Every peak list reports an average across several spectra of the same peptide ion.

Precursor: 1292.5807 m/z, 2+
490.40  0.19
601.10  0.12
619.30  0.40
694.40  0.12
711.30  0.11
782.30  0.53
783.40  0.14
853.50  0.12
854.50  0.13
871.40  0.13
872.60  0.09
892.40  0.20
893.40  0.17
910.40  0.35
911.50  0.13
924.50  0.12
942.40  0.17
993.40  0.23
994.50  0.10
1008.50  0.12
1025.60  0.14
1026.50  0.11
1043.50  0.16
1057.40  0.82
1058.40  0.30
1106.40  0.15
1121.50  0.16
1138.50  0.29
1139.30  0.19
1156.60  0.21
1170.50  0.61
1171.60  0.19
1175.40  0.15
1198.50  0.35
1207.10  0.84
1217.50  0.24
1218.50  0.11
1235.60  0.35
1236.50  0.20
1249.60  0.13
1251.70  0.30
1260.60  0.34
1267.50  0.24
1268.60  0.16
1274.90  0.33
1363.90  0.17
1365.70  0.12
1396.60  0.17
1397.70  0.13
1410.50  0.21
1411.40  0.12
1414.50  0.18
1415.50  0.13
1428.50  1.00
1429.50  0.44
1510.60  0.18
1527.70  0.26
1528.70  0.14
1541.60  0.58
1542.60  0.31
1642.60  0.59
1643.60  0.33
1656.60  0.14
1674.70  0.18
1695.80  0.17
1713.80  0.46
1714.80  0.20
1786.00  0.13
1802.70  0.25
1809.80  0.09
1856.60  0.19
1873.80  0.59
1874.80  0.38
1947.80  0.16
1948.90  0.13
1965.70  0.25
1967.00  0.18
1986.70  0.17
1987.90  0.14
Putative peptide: GNPLDTLC(+57.02)ATLEELM(+15.99)QYEEGER
Match confidence: confident
Modified residues: carbamidomethylation on C8 and oxidation on M15 | Formula: C107H170N28O42S2 | Theoretical neutral mass: 2583.1469 Da | Protein match: Saccharopine dehydrogenase [NADP(+), L-glutamate-forming] (lys9, O59711) | Order not shown by the fragments: G1-N2, P3-T6, E18-R22
Peak identities: 619.30 -> y5; 694.40 -> b7-NH3; 711.30 -> b7; 782.30 -> y6; 783.40 -> y6 M+1; 871.40 -> b8; 872.60 -> b8 M+1; 892.40 -> y7-H2O; 910.40 -> y7; 911.50 -> y7 M+1; 942.40 -> b9; 1043.50 -> b10; 1057.40 -> y8; 1058.40 -> y8 M+1; 1138.50 -> b11-H2O; 1139.30 -> b11-H2O M+1; 1156.60 -> b11; 1170.50 -> y9; 1171.60 -> y9 M+1; 1207.10 -> y20^2; 1267.50 -> b12-H2O; 1396.60 -> b13-H2O; 1397.70 -> b13-H2O M+1; 1414.50 -> b13; 1415.50 -> b13 M+1; 1428.50 -> y11; 1429.50 -> y11 M+1; 1510.60 -> b14-NH3; 1527.70 -> b14; 1528.70 -> b14 M+1; 1541.60 -> y12; 1542.60 -> y12 M+1; 1642.60 -> y13; 1643.60 -> y13 M+1; 1674.70 -> b15; 1713.80 -> y14; 1714.80 -> y14 M+1; 1802.70 -> b16; 1873.80 -> y15; 1874.80 -> y15 M+1; 1947.80 -> b17-H2O; 1948.90 -> b17-H2O M+1; 1986.70 -> y16

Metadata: Origin (species): Schizosaccharomyces pombe. Dissociation method: CID. Fragment tolerance: 0.5 m/z.